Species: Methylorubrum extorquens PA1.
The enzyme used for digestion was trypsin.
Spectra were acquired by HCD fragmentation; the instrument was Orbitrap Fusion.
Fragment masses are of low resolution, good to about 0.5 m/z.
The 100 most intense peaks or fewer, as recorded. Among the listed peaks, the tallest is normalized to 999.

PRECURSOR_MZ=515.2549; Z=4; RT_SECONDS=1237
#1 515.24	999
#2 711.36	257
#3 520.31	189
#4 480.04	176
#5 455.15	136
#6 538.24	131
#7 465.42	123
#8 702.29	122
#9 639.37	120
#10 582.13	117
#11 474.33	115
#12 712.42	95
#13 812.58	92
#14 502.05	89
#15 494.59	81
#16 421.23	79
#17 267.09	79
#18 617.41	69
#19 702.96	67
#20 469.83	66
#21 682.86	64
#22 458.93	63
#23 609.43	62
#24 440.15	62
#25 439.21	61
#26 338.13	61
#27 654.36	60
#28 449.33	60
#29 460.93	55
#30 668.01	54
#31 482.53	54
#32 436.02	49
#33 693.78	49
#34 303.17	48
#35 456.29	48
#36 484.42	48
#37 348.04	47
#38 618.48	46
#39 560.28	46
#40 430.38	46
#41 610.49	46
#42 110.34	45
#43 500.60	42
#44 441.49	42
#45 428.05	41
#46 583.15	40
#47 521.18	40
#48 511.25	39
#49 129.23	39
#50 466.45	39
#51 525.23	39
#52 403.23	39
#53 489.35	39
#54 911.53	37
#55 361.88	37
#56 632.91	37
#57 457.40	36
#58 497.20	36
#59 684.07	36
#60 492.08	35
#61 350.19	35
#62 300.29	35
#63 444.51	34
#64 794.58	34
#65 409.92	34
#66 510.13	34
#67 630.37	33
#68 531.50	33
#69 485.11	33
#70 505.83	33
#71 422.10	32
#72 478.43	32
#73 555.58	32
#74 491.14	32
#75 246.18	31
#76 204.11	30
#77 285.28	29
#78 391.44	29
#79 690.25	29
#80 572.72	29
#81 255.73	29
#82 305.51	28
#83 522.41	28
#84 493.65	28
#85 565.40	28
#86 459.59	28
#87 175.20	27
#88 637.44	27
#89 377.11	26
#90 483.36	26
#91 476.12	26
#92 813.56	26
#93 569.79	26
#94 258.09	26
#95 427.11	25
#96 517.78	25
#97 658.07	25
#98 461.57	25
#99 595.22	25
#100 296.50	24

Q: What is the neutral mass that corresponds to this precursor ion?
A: The m/z less the proton mass (1.00728), all multiplied by 4, is 2056.990 Da.

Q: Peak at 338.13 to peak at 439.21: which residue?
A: The peaks are 101.08 apart, matching threonine (T) with residue mass 101.05.

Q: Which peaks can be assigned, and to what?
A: y_2 at 204.11, y_3 at 303.17, y_6 at 654.36, y_8 at 812.58, y_9 at 911.53, y_12²⁺ at 582.13, y_13²⁺ at 639.37, y_14²⁺ at 682.86, y_15²⁺ at 711.36, b_2 at 267.09, b_3 at 338.13, b_4 at 439.21, b_5 at 538.24, b_11²⁺ at 505.83, b_16³⁺ at 502.05, y_8 M+1 at 813.56

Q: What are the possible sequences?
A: EHATVVGSDGGHVGTVDHVGK - near certain

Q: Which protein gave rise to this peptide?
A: Uncharacterized protein (BK022_00485, A0A1S1PAS7), residues 9 to 29; number of other genes with the same peptide: 1.

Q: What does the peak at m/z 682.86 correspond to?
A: m/z 682.86 is assigned as y_14²⁺, that is, the last 14 residues (SDGGHVGTVDHVGK), charge 2+.